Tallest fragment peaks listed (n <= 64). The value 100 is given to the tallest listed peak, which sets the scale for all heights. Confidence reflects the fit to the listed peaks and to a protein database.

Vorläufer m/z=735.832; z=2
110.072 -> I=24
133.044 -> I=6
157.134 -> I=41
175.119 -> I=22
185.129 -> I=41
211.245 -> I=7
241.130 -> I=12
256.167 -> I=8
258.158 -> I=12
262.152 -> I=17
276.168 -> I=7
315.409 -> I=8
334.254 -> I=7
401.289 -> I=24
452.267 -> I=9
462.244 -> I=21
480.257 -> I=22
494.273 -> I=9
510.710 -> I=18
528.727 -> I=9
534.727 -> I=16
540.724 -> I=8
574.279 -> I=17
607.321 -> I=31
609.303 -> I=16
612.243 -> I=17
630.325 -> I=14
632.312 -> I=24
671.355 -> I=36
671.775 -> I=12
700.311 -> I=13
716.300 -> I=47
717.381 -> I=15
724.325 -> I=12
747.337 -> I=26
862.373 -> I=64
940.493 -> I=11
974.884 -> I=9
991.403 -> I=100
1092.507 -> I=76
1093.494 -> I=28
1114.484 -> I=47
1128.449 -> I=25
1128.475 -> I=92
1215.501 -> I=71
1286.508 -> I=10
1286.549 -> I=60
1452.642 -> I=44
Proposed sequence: AIASHEN[Deamidated]DNQQSR, probability 50%; ALASHEN[Deamidated]DNQQSR, probability 50%
The I/L forms fit the peaks equally well.
Measured neutral mass: 1469.649 Da
Annotated peaks (best match): 175.12 y1 +R | 262.15 y2 +S | 632.31 y5 +NQQ | 747.34 y6 +D | 862.37 y7 +N[Deamidated] | 991.40 y8 +E | 1128.48 y9 +H | 1215.50 y10 +S | 1286.55 y11 +A | 700.31 y12++ +I | 185.13 b2 +AI | 256.17 b3 +A | 480.26 b5 +SH | 609.30 b6 +E | 724.33 b7 +N[Deamidated] | 462.24 b5-H2O | 157.13 a2 | 452.27 a5 | 110.07 Imm-H

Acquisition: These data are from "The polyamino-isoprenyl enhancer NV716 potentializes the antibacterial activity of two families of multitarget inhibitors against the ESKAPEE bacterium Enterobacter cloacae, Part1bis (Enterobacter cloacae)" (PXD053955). Origin (species): Enterobacter cloacae. Sample conditions: strain: ATCC 23355; material: cell lysate; extract: streptavidin enrichment of click-labelled proteins. The proteins had been digested by trypsin. These spectra were measured on Q Exactive Plus. Processing: isotope clusters collapsed and converted to charge 1; other peaks left as measured.